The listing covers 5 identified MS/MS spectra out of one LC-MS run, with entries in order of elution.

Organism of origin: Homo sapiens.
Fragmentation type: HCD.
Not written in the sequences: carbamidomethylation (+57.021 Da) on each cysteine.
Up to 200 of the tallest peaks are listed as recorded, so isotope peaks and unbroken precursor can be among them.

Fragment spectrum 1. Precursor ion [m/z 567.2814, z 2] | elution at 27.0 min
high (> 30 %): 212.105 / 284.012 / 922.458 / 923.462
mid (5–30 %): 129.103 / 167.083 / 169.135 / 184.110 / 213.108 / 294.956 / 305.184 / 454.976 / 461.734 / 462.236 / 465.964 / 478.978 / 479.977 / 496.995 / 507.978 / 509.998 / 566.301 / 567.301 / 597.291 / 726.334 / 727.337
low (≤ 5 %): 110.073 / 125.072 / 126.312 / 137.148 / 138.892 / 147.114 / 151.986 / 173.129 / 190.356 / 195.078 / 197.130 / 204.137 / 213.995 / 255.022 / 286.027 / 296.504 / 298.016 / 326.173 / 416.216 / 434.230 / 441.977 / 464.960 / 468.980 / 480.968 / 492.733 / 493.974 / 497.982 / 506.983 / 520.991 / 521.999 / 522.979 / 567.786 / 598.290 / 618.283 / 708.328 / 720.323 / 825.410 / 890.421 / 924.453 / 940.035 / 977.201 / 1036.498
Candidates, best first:
* PNPVEYETGK | 99%
Mass error: +7.2 ppm | Intensity explained: 57% | Protein match: BMP/retinoic acid-inducible neural-specific protein 2 (BRINP2, Q9C0B6) | Observed mass: 1132.548 Da | Residues the ladder does not order: none
Interpreted peaks: 129.10 y1-H2O, 147.11 y1, 169.14 int. PV-CO, 184.11 a2, 195.08 b2-NH3, 197.13 int. PV, 204.14 y2, 212.11 b2, 213.11 b2 isotope, 305.18 y3, 326.17 int. PVE, 416.22 y4-H2O, 434.23 y4, 461.73 y8++, 462.24 y8++ isotope, 597.29 y5, 598.29 y5 isotope, 618.28 int. PVEYE, 708.33 y6-H2O, 726.33 y6, 727.34 y6 isotope, 825.41 y7, 922.46 y8, 923.46 y8 isotope, 1036.50 y9

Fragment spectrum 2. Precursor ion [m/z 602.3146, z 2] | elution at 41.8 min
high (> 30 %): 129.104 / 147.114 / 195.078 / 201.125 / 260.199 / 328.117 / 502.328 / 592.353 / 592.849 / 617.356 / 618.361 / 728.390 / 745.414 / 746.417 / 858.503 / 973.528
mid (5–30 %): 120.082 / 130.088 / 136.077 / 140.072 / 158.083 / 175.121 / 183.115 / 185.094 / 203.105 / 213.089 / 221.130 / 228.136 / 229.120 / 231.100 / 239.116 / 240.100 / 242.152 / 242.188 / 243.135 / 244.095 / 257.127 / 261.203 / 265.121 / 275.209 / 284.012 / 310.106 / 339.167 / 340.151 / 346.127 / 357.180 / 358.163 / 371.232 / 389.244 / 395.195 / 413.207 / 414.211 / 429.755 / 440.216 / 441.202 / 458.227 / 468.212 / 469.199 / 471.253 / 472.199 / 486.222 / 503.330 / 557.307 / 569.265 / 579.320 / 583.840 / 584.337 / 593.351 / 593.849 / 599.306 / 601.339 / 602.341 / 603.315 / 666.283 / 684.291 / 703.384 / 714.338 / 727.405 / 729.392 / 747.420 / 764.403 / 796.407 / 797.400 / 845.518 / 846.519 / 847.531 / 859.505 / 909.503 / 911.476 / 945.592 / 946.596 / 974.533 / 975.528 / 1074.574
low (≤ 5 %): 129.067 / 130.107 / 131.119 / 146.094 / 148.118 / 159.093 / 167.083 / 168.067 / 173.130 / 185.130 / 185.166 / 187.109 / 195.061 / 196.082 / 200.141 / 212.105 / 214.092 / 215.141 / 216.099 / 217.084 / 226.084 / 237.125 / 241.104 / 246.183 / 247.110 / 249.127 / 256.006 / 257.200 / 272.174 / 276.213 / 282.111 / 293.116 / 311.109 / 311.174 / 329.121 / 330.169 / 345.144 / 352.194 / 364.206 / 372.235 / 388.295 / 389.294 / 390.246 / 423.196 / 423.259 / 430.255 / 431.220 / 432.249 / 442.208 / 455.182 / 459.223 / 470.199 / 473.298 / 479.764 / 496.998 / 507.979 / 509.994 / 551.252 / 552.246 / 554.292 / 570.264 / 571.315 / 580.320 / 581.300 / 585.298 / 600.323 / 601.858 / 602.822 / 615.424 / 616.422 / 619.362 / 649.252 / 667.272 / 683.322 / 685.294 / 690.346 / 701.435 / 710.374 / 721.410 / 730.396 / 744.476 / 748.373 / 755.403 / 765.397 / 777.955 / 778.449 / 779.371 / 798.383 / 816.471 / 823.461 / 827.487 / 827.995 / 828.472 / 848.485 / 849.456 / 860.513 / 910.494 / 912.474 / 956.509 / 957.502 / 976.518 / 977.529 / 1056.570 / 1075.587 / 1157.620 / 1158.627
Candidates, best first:
* ETDLQDLELK | 99%
Mass error: +9.6 ppm | Intensity explained: 56% | Protein match: BMP/retinoic acid-inducible neural-specific protein 2 (BRINP2, Q9C0B6) | Observed mass: 1202.615 Da | Residues the ladder does not order: none
Interpreted peaks: 129.10 y1-H2O, 130.09 y1-NH3, 130.11 y1-H2O isotope, 147.11 y1, 148.12 y1 isotope, 201.13 int. DL-CO, 203.11 a2, 213.09 b2-H2O, 214.09 b2-H2O isotope, 215.14 int. LE-CO, 216.10 int. QD-CO, 217.08 int. TD, 229.12 int. DL, 231.10 b2, 242.15 int. LQ, 242.19 y2-H2O, 243.14 int. LE, 244.10 int. QD, 260.20 y2, 261.20 y2 isotope, 328.12 b3-H2O, 329.12 b3-H2O isotope, 330.17 int. TDL, 340.15 int. DLE-H2O, 346.13 b3, 357.18 int. DLQ, 358.16 int. DLE, 364.21 y6-H2O++, 371.23 y3-H2O, 372.24 y3-H2O isotope, 389.24 y3, 390.25 y3 isotope, 429.76 y7++, 430.26 y7++ isotope, 441.20 b4-H2O, 442.21 b4-H2O isotope, 458.23 int. TDLQ, 471.25 int. DLEL, 486.22 int. QDLE, 502.33 y4, 503.33 y4 isotope, 569.27 b5-H2O, 570.26 b5-H2O isotope, 600.32 y5-NH3, 617.36 y5, 618.36 y5 isotope, 619.36 y5 2nd isotope, 684.29 b6-H2O, 685.29 b6-H2O isotope, 727.41 y6-H2O, 728.39 y6-NH3, 729.39 y6-NH3 isotope, 730.40 y6-NH3 2nd isotope, 745.41 y6, 746.42 y6 isotope, 747.42 y6 2nd isotope, 858.50 y7, 859.51 y7 isotope, 860.51 y7 2nd isotope, 956.51 y8-NH3, 973.53 y8, 974.53 y8 isotope, 1056.57 y9-H2O, 1074.57 y9, 1075.59 y9 isotope

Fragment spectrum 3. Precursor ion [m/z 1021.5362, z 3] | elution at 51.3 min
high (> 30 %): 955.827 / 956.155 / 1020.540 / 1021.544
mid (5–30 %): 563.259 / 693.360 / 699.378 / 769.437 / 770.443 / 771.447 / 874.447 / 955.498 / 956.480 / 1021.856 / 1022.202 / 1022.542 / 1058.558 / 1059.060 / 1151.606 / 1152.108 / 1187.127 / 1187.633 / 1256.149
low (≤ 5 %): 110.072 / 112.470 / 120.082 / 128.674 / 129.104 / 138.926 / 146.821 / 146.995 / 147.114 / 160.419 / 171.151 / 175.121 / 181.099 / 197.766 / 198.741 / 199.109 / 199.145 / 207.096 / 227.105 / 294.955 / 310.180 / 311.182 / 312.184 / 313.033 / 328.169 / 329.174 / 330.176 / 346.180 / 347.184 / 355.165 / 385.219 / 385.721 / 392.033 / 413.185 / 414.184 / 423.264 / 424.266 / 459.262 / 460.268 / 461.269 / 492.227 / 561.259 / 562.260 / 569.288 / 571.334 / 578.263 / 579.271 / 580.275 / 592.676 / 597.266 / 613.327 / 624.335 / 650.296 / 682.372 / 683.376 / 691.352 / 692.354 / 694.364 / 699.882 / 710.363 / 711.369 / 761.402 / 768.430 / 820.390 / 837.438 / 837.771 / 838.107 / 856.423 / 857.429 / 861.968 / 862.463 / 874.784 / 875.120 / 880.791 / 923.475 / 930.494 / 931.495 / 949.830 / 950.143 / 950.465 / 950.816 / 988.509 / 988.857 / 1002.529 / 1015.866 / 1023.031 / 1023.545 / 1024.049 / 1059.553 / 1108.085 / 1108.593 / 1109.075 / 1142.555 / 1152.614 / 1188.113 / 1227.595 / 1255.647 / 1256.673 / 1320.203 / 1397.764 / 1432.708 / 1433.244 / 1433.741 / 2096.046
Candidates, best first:
* VVPEQHASVAGQHPLDWLLTDRGPFHR | 90%
Mass error: +7.6 ppm | Intensity explained: 49% | Protein match: BMP/retinoic acid-inducible neural-specific protein 2 (BRINP2, Q9C0B6) | Observed mass: 3061.587 Da | Residues the ladder does not order: P3-Q5, A10-Q12, P14-D16, W17-D21, G23-H26
Interpreted peaks: 110.07 Imm-H, 120.08 Imm-F, 171.15 a2, 175.12 y1, 199.15 b2, 355.17 int. PEQ, 385.22 y6++, 385.72 y6++ isotope, 492.23 int. PEQH, 563.26 int. PEQHA, 613.33 y5, 650.30 int. PEQHAS, 699.38 y11++, 699.88 y11++ isotope, 710.36 b14-H2O++, 761.40 b7, 769.44 y6, 861.97 y14++, 930.49 y15++, 955.50 y25+++, 955.83 y25+++ isotope, 956.16 y25+++ 2nd isotope, 988.51 y26+++, 1015.87 parent-NH3+++, 1021.54 parent+++, 1058.56 y18++, 1059.06 y18++ isotope, 1059.55 y18++ 2nd isotope, 1108.09 y19++, 1108.59 y19++ isotope, 1151.61 y20++, 1152.11 y20++ isotope, 1152.61 y20++ 2nd isotope, 1187.13 y21++, 1187.63 y21++ isotope, 1255.65 y22++, 1256.15 y22++ isotope, 1397.76 y11, 1432.71 y25++

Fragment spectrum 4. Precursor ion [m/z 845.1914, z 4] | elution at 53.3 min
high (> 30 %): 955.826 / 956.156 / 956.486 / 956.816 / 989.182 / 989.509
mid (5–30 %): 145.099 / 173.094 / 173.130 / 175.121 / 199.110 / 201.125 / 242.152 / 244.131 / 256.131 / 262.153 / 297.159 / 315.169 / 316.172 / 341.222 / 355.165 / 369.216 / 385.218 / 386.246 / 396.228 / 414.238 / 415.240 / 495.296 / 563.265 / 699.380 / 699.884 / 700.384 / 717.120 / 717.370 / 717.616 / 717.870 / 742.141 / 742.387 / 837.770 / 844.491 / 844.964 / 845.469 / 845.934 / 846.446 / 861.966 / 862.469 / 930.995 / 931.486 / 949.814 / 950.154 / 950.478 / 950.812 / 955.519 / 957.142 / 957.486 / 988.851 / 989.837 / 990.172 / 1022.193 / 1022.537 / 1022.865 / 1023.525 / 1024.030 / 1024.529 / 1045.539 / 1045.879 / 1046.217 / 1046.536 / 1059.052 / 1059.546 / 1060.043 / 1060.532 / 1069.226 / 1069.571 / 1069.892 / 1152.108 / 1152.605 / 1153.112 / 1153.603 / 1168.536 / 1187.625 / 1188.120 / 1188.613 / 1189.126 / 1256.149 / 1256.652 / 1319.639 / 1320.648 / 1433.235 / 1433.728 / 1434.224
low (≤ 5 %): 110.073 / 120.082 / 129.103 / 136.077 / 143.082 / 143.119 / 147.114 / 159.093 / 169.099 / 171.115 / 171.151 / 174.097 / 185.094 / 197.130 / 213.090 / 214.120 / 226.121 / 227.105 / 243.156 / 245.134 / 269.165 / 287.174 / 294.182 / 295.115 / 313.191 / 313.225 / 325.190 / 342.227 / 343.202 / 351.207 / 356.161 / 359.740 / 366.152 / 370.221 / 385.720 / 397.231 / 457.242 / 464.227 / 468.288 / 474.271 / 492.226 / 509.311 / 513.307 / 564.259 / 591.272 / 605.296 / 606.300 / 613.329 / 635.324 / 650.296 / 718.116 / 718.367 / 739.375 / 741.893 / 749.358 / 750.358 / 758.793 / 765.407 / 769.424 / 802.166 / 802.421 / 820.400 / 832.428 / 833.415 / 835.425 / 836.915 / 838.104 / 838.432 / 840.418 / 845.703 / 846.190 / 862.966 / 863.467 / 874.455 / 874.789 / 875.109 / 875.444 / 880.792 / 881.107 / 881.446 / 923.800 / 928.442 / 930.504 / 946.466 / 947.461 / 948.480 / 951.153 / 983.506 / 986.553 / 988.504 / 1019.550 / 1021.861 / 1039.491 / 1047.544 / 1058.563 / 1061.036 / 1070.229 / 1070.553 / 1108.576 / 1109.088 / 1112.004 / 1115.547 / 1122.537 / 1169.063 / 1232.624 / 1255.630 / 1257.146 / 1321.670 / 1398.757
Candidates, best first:
* TAAAVVPEQHASVAGQ[Deamidated]HPLDWLLTDRGPFHR | 99%
Mass error: +8.9 ppm | Intensity explained: 66% | Protein match: BMP/retinoic acid-inducible neural-specific protein 2 (BRINP2, Q9C0B6) | Observed mass: 3376.736 Da | Residues the ladder does not order: T1-A2, P7-Q9, G15-Q16, P18-D20, W21-D25, G27-H30
Interpreted peaks: 110.07 Imm-H, 120.08 Imm-F, 143.08 int. AA, 143.12 int. AV-CO, 145.10 a2, 159.09 Imm-W, 171.12 int. AV, 173.09 b2, 174.10 b2 isotope, 175.12 y1, 197.13 int. VP, 199.11 int. PE-CO, 214.12 int. AAA, 226.12 b3-H2O, 227.11 int. PE, 242.15 int. AAV, 243.16 int. AAV isotope, 244.13 b3, 245.13 b3 isotope, 287.17 a4, 297.16 b4-H2O, 313.19 int. AAAV, 315.17 b4, 316.17 b4 isotope, 341.22 int. AAVV, 342.23 int. AAVV isotope, 355.17 int. PEQ, 385.22 y6++, 385.72 y6++ isotope, 386.25 a5, 396.23 b5-H2O, 397.23 b5-H2O isotope, 414.24 b5, 415.24 b5 isotope, 492.23 int. PEQH, 495.30 b6-H2O, 513.31 b6, 563.27 int. PEQHA, 613.33 y5, 650.30 int. PEQHAS, 699.38 y11++, 699.88 y11++ isotope, 700.38 y11++ 2nd isotope, 769.42 y6, 802.17 y29++++, 802.42 y29++++ isotope, 837.77 y22+++, 838.10 y22+++ isotope, 838.43 y22+++ 2nd isotope, 861.97 y14++, 862.47 y14++ isotope, 862.97 y14++ 2nd isotope, 863.47 y14++ 3rd isotope, 930.50 y15++, 955.83 y25+++, 956.16 y25+++ isotope, 956.49 y25+++ 2nd isotope, 956.82 y25+++ 3rd isotope, 988.85 y26+++, 989.18 y26+++ isotope, 989.51 y26+++ 2nd isotope, 989.84 y26+++ 3rd isotope, 1021.86 y27+++, 1022.19 y27+++ isotope, 1023.53 y17++, 1024.03 y17++ isotope, 1024.53 y17++ 2nd isotope, 1045.54 y28+++, 1045.88 y28+++ isotope, 1046.22 y28+++ 2nd isotope, 1059.05 y18++, 1059.55 y18++ isotope, 1060.04 y18++ 2nd isotope, 1069.23 y29+++, 1108.58 y19++, 1152.11 y20++, 1152.61 y20++ isotope, 1153.11 y20++ 2nd isotope, 1187.63 y21++, 1188.12 b23-H2O++, 1188.61 b23-H2O++ isotope, 1256.15 y22++, 1256.65 y22++ isotope, 1257.15 y22++ 2nd isotope, 1433.24 y25++, 1433.73 y25++ isotope, 1434.22 y25++ 2nd isotope

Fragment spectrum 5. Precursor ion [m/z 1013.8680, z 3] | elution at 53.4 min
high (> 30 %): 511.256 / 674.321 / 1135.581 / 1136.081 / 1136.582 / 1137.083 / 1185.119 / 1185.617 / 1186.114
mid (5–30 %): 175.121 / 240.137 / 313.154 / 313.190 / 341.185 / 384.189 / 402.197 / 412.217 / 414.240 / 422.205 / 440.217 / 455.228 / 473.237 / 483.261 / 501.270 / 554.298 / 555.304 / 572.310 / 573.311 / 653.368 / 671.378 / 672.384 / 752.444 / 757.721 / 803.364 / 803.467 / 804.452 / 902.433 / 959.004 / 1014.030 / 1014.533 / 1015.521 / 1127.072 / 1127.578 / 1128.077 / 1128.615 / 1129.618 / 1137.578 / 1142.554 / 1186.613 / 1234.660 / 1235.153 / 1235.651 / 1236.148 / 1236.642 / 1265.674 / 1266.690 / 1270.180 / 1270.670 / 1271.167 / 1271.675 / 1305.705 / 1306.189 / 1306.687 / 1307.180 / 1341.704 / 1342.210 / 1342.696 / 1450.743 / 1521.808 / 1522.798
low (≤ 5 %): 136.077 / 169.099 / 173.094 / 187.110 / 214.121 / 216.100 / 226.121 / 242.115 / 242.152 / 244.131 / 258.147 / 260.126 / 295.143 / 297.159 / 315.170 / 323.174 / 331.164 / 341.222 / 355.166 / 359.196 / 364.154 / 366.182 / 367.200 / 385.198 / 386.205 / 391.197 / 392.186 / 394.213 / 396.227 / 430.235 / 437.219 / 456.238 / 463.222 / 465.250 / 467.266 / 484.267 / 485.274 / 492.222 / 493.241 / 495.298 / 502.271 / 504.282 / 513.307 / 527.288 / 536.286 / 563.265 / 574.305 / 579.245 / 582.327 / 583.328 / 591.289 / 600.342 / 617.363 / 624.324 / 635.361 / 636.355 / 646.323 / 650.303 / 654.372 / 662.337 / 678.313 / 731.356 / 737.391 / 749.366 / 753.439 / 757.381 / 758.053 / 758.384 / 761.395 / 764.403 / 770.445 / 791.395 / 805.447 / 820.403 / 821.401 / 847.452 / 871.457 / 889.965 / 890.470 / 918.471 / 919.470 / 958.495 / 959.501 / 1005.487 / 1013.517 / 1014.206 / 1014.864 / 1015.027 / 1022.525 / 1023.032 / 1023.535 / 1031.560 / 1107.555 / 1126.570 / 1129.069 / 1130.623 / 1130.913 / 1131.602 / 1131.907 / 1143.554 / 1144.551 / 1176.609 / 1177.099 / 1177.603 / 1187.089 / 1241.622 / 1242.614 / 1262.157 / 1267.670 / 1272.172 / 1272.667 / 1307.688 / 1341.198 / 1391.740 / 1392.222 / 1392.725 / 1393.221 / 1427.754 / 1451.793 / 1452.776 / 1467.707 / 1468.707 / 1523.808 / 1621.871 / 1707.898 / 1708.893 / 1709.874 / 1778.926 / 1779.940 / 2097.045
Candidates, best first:
* VSATAAAVVPEQHASVAGQHPLDWLLTDR | 99%
Mass error: +8.1 ppm | Intensity explained: 61% | Protein match: BMP/retinoic acid-inducible neural-specific protein 2 (BRINP2, Q9C0B6) | Observed mass: 3038.582 Da | Residues the ladder does not order: V1-S2, P10-E11, S15-V16, G18-Q19, D23-W24, T27-D28
Interpreted peaks: 169.10 b2-H2O, 175.12 y1, 187.11 b2, 214.12 int. AAA, 240.14 b3-H2O, 242.12 int. SAT-H2O, 242.15 int. AAV, 244.13 y4-NH3++, 258.15 b3, 260.13 int. SAT, 313.19 int. AAAV, 315.17 int. ATAA, 331.16 int. SATA, 341.19 b4-H2O, 341.22 int. AAVV, 355.17 int. PEQ, 359.20 b4, 391.20 y3, 412.22 b5-H2O, 430.24 b5, 483.26 b6-H2O, 484.27 b6-H2O isotope, 492.22 int. PEQH, 501.27 b6, 502.27 b6 isotope, 504.28 y4, 554.30 b7-H2O, 555.30 b7-H2O isotope, 563.27 int. PEQHA, 572.31 b7, 573.31 b7 isotope, 600.34 y5-NH3, 617.36 y5, 624.32 y10-H2O++, 653.37 b8-H2O, 654.37 b8-H2O isotope, 671.38 b8, 672.38 b8 isotope, 752.44 b9-H2O, 761.40 y13++, 770.45 b9, 889.97 y16++, 890.47 y16++ isotope, 918.47 y7, 919.47 y7 isotope, 958.50 y17++, 959.00 y17++ isotope, 959.50 y17++ 2nd isotope, 1022.53 y18++, 1023.03 y18++ isotope, 1023.54 y18++ 2nd isotope, 1031.56 y8, 1126.57 y20-H2O++, 1127.07 y20-NH3++, 1127.58 y20-NH3++ isotope, 1128.08 y20-NH3++ 2nd isotope, 1128.62 y9, 1129.62 y9 isotope, 1130.62 y9 2nd isotope, 1135.58 y20++, 1136.08 y20++ isotope, 1136.58 y20++ 2nd isotope, 1137.08 y20++ 3rd isotope, 1176.61 y21-NH3++, 1185.12 y21++, 1185.62 y21++ isotope, 1186.11 y21++ 2nd isotope, 1186.61 y21++ 3rd isotope, 1234.66 y22++, 1235.15 y22++ isotope, 1235.65 y22++ 2nd isotope, 1236.15 y22++ 3rd isotope, 1265.67 y10, 1270.18 y23++, 1270.67 y23++ isotope, 1271.17 y23++ 2nd isotope, 1271.68 y23++ 3rd isotope, 1305.71 y24++, 1341.20 y25++, 1341.70 y25++ isotope, 1342.21 y25++ 2nd isotope, 1391.74 y26++, 1450.74 y12, 1521.81 y13, 1522.80 y13 isotope, 1523.81 y13 2nd isotope, 1707.90 y15, 1708.89 y15 isotope, 1778.93 y16, 1779.94 y16 isotope